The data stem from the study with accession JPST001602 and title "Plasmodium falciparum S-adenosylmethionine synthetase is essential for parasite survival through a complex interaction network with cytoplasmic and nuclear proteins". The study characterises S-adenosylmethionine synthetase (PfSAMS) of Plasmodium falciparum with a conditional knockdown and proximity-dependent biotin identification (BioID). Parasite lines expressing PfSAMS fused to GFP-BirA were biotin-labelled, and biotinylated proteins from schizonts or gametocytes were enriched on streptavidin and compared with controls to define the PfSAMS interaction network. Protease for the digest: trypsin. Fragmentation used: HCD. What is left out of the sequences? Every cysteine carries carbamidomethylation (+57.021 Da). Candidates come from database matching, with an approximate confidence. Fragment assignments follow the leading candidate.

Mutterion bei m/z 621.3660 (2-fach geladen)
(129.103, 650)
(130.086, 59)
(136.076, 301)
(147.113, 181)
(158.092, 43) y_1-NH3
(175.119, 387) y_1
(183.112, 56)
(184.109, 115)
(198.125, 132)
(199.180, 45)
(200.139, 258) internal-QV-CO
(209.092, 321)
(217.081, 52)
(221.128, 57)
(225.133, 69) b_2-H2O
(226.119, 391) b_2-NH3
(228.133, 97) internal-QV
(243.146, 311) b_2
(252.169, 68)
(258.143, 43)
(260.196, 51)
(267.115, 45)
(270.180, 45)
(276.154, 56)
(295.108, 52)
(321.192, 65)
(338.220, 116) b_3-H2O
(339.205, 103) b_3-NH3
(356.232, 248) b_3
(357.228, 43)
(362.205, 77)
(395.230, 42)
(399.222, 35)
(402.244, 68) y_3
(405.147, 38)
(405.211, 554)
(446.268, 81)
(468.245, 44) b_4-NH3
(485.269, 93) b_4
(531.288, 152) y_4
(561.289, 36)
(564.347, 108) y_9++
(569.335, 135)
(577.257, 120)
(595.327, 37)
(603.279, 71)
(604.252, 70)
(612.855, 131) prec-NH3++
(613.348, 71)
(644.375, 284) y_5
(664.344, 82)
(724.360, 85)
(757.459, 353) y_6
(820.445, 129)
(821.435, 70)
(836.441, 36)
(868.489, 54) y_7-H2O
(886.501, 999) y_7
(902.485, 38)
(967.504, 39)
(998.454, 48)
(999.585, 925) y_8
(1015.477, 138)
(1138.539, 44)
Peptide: NKLEILEQVR
Assignment confidence: high
Mods: none; Chemical formula: C54H96N16O17; Explained intensity: 54%; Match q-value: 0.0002; Precursor neutral mass: 1240.717 Da; Order not fixed by the main ion series: Q8-V9